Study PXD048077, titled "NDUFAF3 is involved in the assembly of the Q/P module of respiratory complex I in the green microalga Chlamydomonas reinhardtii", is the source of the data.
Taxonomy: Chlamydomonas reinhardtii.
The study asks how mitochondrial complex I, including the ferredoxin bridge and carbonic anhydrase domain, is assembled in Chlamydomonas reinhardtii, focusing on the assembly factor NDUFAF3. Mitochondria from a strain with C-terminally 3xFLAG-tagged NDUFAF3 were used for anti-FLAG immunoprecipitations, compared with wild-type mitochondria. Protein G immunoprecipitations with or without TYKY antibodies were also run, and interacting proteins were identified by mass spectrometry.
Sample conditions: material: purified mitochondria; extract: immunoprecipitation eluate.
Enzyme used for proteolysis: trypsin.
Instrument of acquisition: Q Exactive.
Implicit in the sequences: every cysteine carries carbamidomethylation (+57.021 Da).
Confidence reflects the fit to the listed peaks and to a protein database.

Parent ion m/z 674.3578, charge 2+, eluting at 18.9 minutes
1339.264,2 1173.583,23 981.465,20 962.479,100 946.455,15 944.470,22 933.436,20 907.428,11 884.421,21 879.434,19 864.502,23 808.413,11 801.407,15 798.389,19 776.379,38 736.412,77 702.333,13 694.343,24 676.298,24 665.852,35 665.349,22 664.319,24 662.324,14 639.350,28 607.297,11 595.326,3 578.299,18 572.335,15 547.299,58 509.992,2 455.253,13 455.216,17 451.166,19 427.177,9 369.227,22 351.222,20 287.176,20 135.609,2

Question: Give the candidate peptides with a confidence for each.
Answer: GTKVSVNDCVLR
Assignment confidence: very strong, 99%

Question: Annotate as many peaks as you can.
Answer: 547.30 [y4]; 662.32 [y5]; 776.38 [y6]; 962.48 [y8]; 595.33 [y10^2+]; 287.18 [b3]; 572.34 [b6]; 801.41 [b8]; 1173.58 [b11]; 944.47 [y8-H2O]; 455.25 [b5-H2O]; 578.30 [b11-H2O^2+]; 665.35 [p-H2O^2+]; 665.85 [p-NH3^2+]

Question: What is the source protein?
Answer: Dihydrolipoamide acetyltransferase component of pyruvate dehydrogenase complex (DLA3m, D5LB11), residues 463 to 474; the same sequence is also encoded elsewhere (other genes: 2).

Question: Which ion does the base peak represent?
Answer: The m/z 962.479 peak is y8, meaning the last 8 residues (SVNDCVLR), charge 1+.